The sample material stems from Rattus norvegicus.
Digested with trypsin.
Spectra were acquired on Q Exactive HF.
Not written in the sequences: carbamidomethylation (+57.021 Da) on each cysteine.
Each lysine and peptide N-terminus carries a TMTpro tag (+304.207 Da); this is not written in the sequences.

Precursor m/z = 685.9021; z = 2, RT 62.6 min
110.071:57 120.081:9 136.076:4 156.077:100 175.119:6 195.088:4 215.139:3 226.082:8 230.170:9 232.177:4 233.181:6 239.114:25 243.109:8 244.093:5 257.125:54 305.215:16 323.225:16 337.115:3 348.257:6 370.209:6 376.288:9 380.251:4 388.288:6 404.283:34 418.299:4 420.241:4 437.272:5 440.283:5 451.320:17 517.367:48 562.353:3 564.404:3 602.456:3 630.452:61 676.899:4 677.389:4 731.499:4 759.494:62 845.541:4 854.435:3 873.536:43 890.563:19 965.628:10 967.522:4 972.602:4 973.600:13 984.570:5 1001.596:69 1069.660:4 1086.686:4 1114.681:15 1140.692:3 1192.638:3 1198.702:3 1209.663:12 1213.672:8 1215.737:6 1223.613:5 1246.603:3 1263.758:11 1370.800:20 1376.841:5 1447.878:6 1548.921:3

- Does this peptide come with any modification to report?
  No, none.

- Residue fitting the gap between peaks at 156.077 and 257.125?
  Observed 101.048, residue mass 101.048, matched to threonine (T).

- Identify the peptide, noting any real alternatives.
  VLLENQITH, near certain, 99%

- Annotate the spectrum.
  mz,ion
110.071,H immonium
156.077,y1
215.139,internal IT
226.082,internal EN-H2O
239.114,y2-H2O
243.109,internal NQ
244.093,internal EN
257.125,y2
305.215,whole tag
370.209,y3
376.288,a1
404.283,b1
517.367,b2
602.456,a3
630.452,b3
676.899,precursor-H2O²⁺
677.389,precursor-NH3²⁺
731.499,a4
759.494,b4
845.541,a5
854.435,y7
873.536,b5
967.522,y8
973.600,a6
984.570,b6-NH3
1001.596,b6
1086.686,a7
1114.681,b7
1198.702,b8-NH3
1215.737,b8
1370.800,precursor

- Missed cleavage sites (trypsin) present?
  Zero missed sites.